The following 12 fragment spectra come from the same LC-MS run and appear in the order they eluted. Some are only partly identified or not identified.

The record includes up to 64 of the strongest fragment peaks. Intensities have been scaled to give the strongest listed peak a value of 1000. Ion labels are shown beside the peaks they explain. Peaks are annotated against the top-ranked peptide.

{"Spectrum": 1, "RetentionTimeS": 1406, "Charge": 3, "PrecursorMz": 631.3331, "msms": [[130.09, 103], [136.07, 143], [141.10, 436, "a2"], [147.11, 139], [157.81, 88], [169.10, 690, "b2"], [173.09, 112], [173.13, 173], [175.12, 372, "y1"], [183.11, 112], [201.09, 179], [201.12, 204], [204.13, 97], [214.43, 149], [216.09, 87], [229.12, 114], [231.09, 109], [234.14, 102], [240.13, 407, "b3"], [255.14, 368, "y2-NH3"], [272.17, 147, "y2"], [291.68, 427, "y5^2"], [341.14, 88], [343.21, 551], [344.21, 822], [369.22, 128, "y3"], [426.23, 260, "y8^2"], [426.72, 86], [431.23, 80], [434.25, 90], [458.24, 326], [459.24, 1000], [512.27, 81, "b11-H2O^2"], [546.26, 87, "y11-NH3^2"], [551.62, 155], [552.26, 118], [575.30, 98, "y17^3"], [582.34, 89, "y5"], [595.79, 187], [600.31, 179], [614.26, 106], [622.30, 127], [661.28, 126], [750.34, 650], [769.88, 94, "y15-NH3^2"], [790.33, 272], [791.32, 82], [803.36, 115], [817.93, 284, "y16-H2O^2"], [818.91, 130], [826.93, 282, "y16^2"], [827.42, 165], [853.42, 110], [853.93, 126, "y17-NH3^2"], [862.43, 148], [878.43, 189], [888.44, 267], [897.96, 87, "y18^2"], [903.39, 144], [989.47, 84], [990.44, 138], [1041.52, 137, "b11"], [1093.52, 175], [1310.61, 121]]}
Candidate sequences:
* PAAPPPRPGAEGPDGRPPR: 0.85
* other: 0.15
Elemental formula: C82H130N28O24
Error: -2.0 ppm
Order not fixed by the main ion series: P4-E11, G12-D14, G15-R16

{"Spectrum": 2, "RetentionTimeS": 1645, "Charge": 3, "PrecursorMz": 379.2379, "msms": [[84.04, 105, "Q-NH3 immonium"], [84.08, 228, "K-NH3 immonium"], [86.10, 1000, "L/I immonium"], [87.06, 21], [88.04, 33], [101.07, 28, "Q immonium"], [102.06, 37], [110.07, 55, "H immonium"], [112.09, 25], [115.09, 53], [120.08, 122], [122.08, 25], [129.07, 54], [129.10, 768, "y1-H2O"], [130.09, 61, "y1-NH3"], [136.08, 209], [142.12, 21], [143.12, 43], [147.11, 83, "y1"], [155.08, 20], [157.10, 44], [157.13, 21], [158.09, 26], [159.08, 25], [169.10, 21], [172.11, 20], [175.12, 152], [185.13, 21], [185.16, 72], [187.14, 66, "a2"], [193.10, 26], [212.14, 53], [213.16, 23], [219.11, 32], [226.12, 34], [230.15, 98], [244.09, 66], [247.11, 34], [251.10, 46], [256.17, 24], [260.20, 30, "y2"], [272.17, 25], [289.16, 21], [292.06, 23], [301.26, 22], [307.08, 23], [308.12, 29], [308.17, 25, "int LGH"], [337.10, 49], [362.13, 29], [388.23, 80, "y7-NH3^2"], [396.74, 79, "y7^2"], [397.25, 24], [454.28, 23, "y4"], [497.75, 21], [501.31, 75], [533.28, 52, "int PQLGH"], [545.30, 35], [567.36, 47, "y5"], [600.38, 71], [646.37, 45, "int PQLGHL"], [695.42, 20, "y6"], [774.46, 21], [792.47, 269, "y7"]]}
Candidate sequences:
* ITKPQLGHLK with an M+1 precursor: 0.99
Elemental formula: C52H91N15O13
Order not fixed by the main ion series: I1-K3, G7-H8

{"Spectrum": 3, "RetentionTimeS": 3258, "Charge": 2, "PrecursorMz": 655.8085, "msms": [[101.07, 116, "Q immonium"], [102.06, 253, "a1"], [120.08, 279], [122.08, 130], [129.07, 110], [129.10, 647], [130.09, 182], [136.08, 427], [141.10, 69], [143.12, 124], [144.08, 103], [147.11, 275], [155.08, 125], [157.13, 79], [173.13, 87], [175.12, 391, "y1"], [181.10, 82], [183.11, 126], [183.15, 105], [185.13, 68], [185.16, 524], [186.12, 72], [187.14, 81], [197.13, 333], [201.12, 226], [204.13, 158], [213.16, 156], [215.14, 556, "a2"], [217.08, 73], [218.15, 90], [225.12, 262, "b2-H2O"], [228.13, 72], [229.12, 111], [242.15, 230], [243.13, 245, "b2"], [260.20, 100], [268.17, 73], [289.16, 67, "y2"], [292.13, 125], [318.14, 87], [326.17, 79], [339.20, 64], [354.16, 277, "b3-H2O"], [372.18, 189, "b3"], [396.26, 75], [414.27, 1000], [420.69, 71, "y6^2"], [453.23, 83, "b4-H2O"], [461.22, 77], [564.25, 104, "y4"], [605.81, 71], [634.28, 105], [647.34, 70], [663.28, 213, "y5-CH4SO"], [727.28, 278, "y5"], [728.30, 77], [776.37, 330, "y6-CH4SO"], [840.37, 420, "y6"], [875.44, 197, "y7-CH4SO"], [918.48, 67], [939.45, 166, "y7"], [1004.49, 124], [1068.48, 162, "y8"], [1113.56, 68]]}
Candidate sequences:
* ELEVLM(diox)M(ox)QNR: 0.90
Elemental formula: C52H91N15O20S2
Error: +1.4 ppm
Order not fixed by the main ion series: E1-L2, M7-Q8

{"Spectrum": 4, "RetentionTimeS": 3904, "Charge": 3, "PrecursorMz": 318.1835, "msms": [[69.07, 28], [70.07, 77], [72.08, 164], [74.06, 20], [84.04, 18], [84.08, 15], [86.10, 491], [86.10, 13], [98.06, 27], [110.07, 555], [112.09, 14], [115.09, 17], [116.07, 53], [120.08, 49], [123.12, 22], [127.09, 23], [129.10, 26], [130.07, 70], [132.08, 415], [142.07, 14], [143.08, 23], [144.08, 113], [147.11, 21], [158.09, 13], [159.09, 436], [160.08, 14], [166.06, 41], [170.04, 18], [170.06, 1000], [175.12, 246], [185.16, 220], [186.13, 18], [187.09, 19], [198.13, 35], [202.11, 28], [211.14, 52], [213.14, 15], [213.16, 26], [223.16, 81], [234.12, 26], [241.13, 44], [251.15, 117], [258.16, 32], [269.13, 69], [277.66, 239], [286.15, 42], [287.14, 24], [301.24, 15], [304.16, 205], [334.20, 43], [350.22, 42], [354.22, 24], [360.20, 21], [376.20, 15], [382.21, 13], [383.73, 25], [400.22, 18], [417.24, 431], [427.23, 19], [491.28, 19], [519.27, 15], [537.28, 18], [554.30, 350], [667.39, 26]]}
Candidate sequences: none found

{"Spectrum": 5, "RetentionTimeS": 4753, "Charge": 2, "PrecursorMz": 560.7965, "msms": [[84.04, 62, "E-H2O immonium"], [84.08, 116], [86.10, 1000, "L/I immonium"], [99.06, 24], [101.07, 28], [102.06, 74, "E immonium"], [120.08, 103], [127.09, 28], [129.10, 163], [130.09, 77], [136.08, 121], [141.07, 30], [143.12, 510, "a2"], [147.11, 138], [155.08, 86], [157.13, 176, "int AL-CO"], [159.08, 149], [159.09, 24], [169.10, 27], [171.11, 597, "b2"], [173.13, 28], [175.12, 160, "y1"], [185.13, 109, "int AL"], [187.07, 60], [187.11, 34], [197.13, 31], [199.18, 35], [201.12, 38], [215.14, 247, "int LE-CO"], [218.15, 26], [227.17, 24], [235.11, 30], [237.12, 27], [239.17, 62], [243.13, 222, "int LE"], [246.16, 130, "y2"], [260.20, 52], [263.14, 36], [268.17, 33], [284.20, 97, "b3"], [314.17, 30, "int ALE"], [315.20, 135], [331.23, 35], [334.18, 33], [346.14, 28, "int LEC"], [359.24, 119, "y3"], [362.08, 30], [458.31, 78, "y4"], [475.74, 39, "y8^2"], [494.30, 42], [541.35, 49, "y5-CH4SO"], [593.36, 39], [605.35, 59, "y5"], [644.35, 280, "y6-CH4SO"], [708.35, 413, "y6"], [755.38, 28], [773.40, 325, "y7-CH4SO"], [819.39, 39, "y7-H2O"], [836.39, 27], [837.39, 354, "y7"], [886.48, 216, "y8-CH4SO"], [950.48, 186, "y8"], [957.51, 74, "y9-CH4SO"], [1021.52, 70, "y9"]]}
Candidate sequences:
* VALECM(ox)VLAR: 0.99
Elemental formula: C47H85N13O14S2
Error: +0.4 ppm
Order not fixed by the main ion series: none

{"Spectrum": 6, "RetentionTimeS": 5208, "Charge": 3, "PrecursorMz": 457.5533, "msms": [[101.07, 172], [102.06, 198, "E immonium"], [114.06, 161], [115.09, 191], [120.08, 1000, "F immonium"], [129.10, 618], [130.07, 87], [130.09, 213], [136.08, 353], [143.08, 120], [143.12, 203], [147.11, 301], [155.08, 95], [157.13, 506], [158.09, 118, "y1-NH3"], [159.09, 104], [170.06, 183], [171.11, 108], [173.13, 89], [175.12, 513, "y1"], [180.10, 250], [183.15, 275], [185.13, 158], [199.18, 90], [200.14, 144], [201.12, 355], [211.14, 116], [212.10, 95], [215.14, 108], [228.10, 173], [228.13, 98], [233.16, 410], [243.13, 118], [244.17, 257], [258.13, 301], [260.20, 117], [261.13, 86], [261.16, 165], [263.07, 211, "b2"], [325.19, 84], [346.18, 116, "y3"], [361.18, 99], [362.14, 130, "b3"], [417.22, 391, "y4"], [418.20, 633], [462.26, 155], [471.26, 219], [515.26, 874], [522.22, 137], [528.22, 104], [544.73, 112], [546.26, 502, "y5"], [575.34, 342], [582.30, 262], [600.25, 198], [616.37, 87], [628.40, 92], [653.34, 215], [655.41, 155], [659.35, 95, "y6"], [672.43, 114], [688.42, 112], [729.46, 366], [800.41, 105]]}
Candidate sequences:
* DM(ox)VTTFLEANGR with an M+1 precursor: 0.99
Elemental formula: C57H92N16O21S
Order not fixed by the main ion series: D1-M2, T4-F6, N10-G11

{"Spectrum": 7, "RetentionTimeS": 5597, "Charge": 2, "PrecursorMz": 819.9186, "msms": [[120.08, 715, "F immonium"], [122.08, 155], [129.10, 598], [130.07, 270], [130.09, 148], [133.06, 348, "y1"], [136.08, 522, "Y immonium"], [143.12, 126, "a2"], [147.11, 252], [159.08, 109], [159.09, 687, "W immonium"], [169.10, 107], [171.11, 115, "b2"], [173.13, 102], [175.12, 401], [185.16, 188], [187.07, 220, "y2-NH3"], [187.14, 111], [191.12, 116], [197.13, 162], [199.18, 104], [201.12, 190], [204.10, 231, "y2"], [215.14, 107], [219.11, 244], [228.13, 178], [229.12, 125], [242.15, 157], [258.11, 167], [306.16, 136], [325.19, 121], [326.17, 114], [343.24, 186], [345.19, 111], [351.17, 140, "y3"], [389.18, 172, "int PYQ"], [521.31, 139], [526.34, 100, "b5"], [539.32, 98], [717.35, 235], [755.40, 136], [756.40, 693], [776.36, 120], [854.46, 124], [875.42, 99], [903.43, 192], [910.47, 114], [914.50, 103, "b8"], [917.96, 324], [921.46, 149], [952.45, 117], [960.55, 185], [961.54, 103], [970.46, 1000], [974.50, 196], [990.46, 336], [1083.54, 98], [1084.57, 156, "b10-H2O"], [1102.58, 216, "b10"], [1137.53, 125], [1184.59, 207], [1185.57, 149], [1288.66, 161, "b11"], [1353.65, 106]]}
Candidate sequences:
* IGINKPYQSTWFAN: 0.99
Elemental formula: C77H111N19O21
Error: +1.5 ppm
Order not fixed by the main ion series: I1-G2, I3-K5, P6-Q8, S9-T10

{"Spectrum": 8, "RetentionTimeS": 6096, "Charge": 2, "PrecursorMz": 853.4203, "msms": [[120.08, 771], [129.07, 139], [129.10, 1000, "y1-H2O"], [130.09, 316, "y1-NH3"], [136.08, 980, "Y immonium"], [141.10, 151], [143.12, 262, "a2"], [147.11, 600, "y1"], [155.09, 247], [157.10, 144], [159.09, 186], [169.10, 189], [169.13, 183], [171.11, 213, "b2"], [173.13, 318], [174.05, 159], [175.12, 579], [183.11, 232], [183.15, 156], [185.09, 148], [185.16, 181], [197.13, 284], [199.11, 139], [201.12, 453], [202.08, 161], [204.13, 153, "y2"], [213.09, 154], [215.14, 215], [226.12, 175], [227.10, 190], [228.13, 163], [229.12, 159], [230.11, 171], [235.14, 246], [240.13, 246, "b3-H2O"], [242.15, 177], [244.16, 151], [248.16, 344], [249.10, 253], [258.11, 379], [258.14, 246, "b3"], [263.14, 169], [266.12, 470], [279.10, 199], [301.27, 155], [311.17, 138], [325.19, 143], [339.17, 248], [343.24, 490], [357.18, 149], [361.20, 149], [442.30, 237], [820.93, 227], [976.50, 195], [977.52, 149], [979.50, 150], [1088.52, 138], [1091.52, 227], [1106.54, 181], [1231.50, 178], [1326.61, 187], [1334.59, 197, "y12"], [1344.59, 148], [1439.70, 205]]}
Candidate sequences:
* GISISSSVLSYEYDGK with an M+1 precursor: 0.25
* other: 0.75

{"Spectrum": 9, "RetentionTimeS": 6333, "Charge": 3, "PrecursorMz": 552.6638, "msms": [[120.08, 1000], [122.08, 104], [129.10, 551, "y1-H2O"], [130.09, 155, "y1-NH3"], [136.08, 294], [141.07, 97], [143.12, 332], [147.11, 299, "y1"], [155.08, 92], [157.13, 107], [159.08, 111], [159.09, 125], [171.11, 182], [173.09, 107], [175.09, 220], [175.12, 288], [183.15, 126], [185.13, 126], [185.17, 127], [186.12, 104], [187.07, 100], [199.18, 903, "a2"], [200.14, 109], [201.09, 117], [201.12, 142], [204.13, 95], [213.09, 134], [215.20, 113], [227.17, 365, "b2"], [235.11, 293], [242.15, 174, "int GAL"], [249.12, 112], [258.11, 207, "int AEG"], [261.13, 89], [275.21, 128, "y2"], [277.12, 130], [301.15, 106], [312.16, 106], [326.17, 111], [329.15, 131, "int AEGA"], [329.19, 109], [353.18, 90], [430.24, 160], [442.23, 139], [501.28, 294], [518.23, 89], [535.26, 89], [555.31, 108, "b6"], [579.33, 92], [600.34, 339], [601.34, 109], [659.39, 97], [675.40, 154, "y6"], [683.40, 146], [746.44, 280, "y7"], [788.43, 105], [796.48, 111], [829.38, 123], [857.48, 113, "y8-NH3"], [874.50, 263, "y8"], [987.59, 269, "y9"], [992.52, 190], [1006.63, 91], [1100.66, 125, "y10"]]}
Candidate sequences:
* LLAEGALLQAATEVKK with an M+1 precursor: 0.99
Elemental formula: C74H131N19O23
Order not fixed by the main ion series: A3-A6, A11-V14

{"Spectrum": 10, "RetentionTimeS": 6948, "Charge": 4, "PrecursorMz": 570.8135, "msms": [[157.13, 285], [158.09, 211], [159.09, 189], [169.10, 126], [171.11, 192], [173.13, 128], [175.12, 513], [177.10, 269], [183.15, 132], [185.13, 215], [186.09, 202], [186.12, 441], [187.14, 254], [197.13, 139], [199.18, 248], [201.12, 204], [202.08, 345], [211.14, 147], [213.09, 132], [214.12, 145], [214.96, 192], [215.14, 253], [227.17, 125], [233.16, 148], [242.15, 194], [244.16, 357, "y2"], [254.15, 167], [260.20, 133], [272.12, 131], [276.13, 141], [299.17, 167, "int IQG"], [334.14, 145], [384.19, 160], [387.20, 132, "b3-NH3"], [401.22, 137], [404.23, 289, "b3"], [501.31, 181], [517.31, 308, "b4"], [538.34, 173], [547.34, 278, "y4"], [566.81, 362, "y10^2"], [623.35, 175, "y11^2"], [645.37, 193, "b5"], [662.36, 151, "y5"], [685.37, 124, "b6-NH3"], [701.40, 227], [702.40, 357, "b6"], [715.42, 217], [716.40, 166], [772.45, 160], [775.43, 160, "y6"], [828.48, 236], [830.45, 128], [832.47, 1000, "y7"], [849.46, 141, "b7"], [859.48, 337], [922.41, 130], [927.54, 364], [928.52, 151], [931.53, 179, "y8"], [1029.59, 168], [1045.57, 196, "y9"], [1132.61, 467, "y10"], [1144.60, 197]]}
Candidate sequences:
* KFQIQGFNAISNVGLDRFPK with an M+1 precursor: 0.98
Elemental formula: C105H163N29O28
Order not fixed by the main ion series: K1-Q3, N8-A9, R17-F18, P19-K20

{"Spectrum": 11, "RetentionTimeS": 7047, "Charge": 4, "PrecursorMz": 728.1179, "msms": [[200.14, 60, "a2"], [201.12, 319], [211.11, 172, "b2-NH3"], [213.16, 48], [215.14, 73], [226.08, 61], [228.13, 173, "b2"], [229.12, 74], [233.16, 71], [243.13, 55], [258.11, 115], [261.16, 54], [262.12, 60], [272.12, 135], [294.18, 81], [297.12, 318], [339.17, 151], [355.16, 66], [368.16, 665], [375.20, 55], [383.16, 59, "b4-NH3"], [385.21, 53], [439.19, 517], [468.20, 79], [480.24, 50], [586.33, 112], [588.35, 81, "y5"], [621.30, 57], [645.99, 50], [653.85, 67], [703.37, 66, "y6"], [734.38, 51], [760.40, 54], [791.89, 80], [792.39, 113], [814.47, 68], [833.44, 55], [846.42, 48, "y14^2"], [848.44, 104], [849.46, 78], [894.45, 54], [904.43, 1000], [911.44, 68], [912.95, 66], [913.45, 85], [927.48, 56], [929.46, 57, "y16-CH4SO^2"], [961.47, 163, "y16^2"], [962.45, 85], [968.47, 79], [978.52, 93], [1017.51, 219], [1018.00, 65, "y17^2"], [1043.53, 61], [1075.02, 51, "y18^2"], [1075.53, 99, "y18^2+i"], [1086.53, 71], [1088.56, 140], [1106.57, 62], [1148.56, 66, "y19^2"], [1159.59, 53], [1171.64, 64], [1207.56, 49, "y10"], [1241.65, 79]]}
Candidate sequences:
* VQGDVLFNLTEENLKEM(ox)EVDKIGDR with an M+2 precursor: 0.90
Elemental formula: C124H203N33O45S
Order not fixed by the main ion series: V1-Q2, G3-L6, T10-E11, E12-K15, E16-V19, K21-R25

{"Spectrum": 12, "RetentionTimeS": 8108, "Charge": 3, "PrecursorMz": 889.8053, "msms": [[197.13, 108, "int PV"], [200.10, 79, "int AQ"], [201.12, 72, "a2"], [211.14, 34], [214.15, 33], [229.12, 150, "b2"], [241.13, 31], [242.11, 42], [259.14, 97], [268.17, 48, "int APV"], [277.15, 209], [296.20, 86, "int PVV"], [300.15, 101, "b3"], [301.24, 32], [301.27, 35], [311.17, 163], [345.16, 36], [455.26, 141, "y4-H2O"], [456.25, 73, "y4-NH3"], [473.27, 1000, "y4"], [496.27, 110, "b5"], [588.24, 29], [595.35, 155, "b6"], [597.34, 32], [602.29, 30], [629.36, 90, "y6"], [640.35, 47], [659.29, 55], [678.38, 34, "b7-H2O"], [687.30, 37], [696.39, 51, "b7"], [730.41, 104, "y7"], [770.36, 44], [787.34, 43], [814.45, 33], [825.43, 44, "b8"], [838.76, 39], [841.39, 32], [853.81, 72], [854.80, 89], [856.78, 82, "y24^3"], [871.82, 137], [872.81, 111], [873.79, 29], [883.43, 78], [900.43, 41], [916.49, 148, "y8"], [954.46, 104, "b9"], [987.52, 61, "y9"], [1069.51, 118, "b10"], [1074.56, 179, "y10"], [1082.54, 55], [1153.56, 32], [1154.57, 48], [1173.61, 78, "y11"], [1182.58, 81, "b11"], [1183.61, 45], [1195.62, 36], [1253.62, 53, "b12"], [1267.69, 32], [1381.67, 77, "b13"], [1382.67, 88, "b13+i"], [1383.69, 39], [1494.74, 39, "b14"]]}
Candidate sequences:
* VEAPVVTEEDIAQIVSAWTGVP(ox)VNK: 0.30
* other: 0.70

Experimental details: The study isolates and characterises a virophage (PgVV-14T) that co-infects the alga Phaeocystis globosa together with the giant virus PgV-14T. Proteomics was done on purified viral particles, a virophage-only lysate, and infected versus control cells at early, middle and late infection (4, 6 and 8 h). Viral lysates: SDS lysis, SDS-PAGE and in-gel trypsin digestion, 60 min gradient. Cells: SDS lysis, bead beating and sonication, S-Trap in-solution trypsin digestion, 120 min gradient. Nano-LC-MS/MS on Q Exactive Plus or HF, positive mode, data-dependent HCD. Experimental condition: method: Q Exactive HF. Proteins were proteolysed with trypsin. Fragmented by HCD.